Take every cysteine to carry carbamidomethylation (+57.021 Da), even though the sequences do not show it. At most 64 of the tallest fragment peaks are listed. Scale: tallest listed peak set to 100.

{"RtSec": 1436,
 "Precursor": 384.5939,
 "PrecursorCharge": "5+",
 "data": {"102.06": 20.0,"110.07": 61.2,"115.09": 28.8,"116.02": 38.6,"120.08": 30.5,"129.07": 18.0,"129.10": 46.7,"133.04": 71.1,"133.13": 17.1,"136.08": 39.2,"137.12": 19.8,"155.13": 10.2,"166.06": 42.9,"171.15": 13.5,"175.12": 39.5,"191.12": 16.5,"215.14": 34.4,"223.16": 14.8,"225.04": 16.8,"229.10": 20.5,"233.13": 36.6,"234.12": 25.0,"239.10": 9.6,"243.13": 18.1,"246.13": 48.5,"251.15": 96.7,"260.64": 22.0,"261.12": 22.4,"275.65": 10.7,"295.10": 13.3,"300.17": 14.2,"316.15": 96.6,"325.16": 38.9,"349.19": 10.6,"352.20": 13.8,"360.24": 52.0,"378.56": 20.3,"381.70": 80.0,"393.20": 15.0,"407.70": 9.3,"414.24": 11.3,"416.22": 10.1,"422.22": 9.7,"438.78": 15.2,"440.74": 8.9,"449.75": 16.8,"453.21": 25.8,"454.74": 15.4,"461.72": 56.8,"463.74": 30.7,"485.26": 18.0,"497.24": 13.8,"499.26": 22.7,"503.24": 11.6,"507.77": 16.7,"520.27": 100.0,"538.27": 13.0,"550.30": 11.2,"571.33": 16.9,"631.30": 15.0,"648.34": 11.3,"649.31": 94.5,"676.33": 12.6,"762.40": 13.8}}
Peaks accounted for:
y1 +R 175.12
y3 +GK 360.24
y4 +C 520.27
y4 2+ 260.64
y5 +E 649.31
y5 2+ 325.16
y6 +L 762.40
y6 2+ 381.70
y7 2+ +C 461.72
y8 2+ +A 497.24
b2 +IH 251.15
b3 +T 352.20
b5 +GE 538.27
b8 2+ +KPY 463.74
b9 2+ +A 499.26
y4-NH3 503.24
y5-H2O 631.30
y5-H2O 2+ 316.15
y7-NH3 2+ 453.21
b8-H2O 2+ 454.74
a2 223.16
int LE-CO 215.14
int LE 243.13
int TGEK 416.22
Imm-E 102.06
Imm-H 110.07
Imm-C(cam) 133.04
Imm-Y 136.08
Sequence: IHTGEKPYACLECGKR
Assignment confidence: very strong, 99%
PTMs: only the fixed ones
Elemental formula: C81H131N25O25S2
Theoretical neutral mass: 1917.9189 Da
Precursor error: +7.4 ppm
Cleavages seen: 10 of 15
Protein: Zinc finger protein 787 (ZNF787, Q6DD87)
Position in protein: 115-130
Organism: Homo sapiens

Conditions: Sample origin: Homo sapiens. Peptides were produced with trypsin as the protease. MS/MS fragmentation: HCD.